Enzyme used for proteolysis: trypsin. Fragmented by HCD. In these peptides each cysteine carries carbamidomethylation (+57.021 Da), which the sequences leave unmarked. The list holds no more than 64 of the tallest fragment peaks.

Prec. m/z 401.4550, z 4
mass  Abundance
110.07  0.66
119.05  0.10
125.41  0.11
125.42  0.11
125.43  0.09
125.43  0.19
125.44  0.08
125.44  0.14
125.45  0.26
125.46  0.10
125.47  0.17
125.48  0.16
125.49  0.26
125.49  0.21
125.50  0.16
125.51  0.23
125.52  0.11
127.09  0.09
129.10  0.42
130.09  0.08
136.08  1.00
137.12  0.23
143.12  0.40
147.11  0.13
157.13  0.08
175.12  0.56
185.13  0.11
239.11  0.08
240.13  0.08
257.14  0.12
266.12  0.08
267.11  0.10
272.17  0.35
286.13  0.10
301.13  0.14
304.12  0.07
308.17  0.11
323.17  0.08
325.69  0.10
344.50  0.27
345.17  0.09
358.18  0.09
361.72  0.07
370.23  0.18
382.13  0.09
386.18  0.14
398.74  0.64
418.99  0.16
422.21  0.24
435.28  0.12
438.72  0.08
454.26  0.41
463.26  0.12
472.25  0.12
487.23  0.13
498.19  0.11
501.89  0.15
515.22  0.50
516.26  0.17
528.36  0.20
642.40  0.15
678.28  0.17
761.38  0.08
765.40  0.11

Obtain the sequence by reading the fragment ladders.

Precursor m/z 401.4550 at 4+ works out to 1601.791 Da neutral mass.

y ions in order from the C-terminus, measured from water plus a proton (19.018):
y1 175.12: +156.10 = R
y2 272.17: +97.05 = P
y4 528.36: +256.19 = possibly K + K
y5 642.40: +114.04 = N
Mass difference, last y ion to MH+: 960.40 = a stretch that the mass alone does not identify

The b series goes from the N-terminus, and its starting value is a proton (1.007):
b2 257.14: +256.13 = possibly Q + Q
b3 386.18: +129.04 = E
b4 515.22: +129.04 = E
b5 678.28: +163.06 = Y

b 678.28 plus y 642.40 differs from the neutral mass plus two protons by 283.13 = a gap, perhaps P + W

The steps fix {256.13}EEY{283.13}N{256.19}PR, where a mass stands for residues that they leave open.

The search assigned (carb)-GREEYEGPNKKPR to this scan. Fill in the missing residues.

- (carb)-GR: calculated 256.128, observed 256.13
- EGP: calculated 283.117, observed 283.13
- KK: calculated 256.190, observed 256.19
The peptide's calculated mass is 1601.791 Da.

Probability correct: 0.99
Peak annotations:
175.12	y1
272.17	y2
528.36	y4
642.40	y5
370.23	y6^2+
398.74	y7^2+
463.26	y8^2+
257.14	b2
386.18	b3
515.22	b4
678.28	b5
361.72	y6-NH3^2+
454.26	y8-H2O^2+
498.19	b4-NH3
358.18	a3
487.23	a4
136.08	imm Y